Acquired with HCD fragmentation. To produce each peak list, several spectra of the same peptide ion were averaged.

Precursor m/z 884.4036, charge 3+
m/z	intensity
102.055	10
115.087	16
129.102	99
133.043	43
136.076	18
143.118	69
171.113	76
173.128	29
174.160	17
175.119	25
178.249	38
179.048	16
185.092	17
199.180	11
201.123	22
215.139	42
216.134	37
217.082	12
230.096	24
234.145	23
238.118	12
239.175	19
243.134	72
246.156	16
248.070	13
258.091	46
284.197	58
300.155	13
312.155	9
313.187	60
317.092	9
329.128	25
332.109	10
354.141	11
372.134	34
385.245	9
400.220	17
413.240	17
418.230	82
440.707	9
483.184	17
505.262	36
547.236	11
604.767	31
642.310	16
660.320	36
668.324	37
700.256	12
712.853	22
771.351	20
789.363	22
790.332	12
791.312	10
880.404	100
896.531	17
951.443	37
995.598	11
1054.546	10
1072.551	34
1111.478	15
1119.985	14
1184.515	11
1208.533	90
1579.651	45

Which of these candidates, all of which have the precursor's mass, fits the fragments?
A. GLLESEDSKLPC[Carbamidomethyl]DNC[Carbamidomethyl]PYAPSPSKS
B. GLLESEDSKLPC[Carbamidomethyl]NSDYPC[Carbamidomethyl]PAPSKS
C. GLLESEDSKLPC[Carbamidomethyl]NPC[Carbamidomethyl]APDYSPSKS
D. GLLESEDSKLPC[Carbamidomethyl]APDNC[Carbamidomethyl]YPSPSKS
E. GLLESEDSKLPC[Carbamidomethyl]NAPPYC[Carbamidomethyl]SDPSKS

C.

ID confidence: 99%
Assignments: imm. E (102.055), imm. C(cam) (133.043), imm. Y (136.076), a2 (143.118), b2 (171.113), SP internal (185.092), LE-CO internal (215.139), y2-H2O (216.134), ES internal (217.082), PC[Carbamidomethyl]-CO internal (230.096), y2 (234.145), LE internal (243.134), PC[Carbamidomethyl] internal (258.091), b3 (284.197), PSK internal (313.187), PC[Carbamidomethyl]A internal (329.128), SED internal (332.109), PC[Carbamidomethyl]N internal (372.134), a4 (385.245), y4-H2O (400.220), b4 (413.240), y4 (418.230), y8++ (440.707), y5 (505.262), y10-H2O++ (547.236), y11++ (604.767), y6 (668.324), PC[Carbamidomethyl]NPC[Carbamidomethyl]A internal (700.256), y14++ (790.332), y8 (880.404), y9 (951.443), b10-H2O (1054.546), b10 (1072.551), y10 (1111.478), y20++ (1119.985), y21++ (1184.515), y11 (1208.533), y14 (1579.651)